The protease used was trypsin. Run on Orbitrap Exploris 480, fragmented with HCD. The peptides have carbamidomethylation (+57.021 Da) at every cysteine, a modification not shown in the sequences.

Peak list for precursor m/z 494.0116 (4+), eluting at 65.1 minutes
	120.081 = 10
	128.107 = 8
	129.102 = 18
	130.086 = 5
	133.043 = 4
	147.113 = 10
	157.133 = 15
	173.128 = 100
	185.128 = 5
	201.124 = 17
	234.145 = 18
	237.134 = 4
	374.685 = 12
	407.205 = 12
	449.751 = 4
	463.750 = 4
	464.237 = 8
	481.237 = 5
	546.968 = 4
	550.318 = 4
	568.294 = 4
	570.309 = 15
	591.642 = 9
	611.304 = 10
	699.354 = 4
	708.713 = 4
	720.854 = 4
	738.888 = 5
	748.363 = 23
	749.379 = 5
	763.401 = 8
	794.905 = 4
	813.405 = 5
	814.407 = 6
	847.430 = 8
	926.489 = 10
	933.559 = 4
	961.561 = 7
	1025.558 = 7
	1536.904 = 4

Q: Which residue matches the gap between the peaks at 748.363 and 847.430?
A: gap=99.067; residue=valine (V); residue mass=99.068

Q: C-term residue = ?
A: Lysine (K)

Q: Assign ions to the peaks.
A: 147.113 -> y1, 234.145 -> y2, 464.237 -> y4, 611.304 -> y5, 748.363 -> y6, 374.685 -> y6++, 847.430 -> y7, 794.905 -> y13++, 591.642 -> y15+++, 201.124 -> b2, 129.102 -> y1-H2O, 130.086 -> y1-NH3, 173.128 -> a2, 157.133 -> int(IA-CO), 185.128 -> int(IA), 237.134 -> int(VH), 120.081 -> Imm-F

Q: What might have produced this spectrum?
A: SIAIM(ox)RPNNLVHFTESK 0.99